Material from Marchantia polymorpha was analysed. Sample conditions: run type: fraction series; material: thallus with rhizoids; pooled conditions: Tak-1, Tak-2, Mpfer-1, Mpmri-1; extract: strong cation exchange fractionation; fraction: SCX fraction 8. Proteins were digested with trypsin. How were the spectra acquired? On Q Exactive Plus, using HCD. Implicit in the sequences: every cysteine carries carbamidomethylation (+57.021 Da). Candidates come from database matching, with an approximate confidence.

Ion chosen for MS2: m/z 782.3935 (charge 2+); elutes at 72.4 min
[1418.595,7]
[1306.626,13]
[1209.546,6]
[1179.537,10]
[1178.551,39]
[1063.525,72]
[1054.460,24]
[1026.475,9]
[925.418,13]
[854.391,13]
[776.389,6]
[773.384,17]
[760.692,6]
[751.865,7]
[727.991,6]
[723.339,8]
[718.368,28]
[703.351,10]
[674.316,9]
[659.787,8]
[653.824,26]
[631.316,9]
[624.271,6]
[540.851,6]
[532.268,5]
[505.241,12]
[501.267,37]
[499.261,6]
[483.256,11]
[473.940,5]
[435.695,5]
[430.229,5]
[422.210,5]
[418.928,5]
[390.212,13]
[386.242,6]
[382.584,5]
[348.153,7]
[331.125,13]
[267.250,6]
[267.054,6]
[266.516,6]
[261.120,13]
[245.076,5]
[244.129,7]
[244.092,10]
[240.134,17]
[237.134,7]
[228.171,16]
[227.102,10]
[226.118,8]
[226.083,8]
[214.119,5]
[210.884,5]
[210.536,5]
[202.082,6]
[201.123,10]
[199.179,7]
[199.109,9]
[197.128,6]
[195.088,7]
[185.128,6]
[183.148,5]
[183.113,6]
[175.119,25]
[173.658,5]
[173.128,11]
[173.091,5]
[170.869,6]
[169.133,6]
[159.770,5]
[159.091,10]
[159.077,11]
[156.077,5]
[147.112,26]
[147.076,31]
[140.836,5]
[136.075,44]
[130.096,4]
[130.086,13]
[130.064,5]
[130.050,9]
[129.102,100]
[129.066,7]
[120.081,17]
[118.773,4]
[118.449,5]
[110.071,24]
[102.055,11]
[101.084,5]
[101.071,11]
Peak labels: 147.11 (y1 +K) | 390.21 (y3 +GW) | 505.24 (y4 +D) | 1063.53 (y9) | 532.27 (y9(2+)) | 1178.55 (y10 +D) | 1306.63 (y11 +K) | 653.82 (y11(2+)) | 703.35 (y12(2+) +V) | 159.08 (b2 +AS) | 386.24 (b4 +VK) | 501.27 (b5 +D) | 129.10 (y1-H2O) | 130.09 (y1-NH3) | 240.13 (b3-H2O) | 483.26 (b5-H2O) | 773.38 (p-H2O(2+)) | 430.23 (int(SVKD)) | 674.32 (int(PANYLD)) | 136.08 (imm. Y) | 159.09 (imm. W)
Interpretation: ASVKDPANYLDGWK
Confidence: confident, 99%
Not ruled out: none in contention
Error: -0.3 ppm
Matched intensity: 45%
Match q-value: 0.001
From protein: Protein kinase domain-containing protein (AXG93_1629s1070, A0A176WDN2)
Precursor neutral mass: 1562.772 Da
Order not fixed by the main ion series: A1-S2, P6-L10, G12-W13